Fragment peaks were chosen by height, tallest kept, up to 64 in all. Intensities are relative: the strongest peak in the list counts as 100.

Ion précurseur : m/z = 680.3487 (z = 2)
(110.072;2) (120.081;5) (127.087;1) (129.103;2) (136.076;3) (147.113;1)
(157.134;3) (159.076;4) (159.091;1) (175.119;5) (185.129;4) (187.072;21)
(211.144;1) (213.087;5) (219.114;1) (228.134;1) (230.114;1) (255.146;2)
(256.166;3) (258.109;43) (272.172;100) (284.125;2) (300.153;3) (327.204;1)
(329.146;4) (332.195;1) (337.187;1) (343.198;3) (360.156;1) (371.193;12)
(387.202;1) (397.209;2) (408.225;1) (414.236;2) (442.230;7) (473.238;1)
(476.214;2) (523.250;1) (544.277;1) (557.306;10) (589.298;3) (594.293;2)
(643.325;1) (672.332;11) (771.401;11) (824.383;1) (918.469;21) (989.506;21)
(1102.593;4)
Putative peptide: DAALAFVDGIDPR (99%)
Modifications: none
Formula: C60H94N16O20
Monoisotopic mass: 1358.6830 Da
Mass error: -0.1 ppm
Protein: Orotidine 5'-phosphate decarboxylase (pyrF, A0A157BHI2)
Protein positions: 58-70
Species: Enterobacter cloacae
Observed mass: 1358.683 Da
Peak annotations:
* 175.119 = y1
* 272.172 = y2
* 387.202 = y3
* 557.306 = y5
* 672.332 = y6
* 771.401 = y7
* 918.469 = y8
* 989.506 = y9
* 1102.593 = y10
* 187.072 = b2
* 258.109 = b3
* 371.193 = b4
* 442.230 = b5
* 589.298 = b6
* 255.146 = y2-NH3
* 159.076 = a2
* 230.114 = a3
* 343.198 = a4
* 414.236 = a5
* 157.134 = AL-CO internal
* 185.129 = AL internal
* 213.087 = DP internal
* 219.114 = AF internal
* 256.166 = AAL internal
* 327.204 = AALA internal
* 332.195 = LAF internal
* 120.081 = imm(F)

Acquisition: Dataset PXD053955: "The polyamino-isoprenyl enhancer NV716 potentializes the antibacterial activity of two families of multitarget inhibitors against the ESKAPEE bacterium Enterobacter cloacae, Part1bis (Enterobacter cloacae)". The sample was taken from Enterobacter cloacae. Recorded for this sample: strain: ATCC 23355; material: cell lysate; extract: streptavidin enrichment of click-labelled proteins. The proteins were cleaved with trypsin. The data come from Q Exactive Plus. Fragment peaks have been charge-reduced to 1+ wherever their charge could be determined.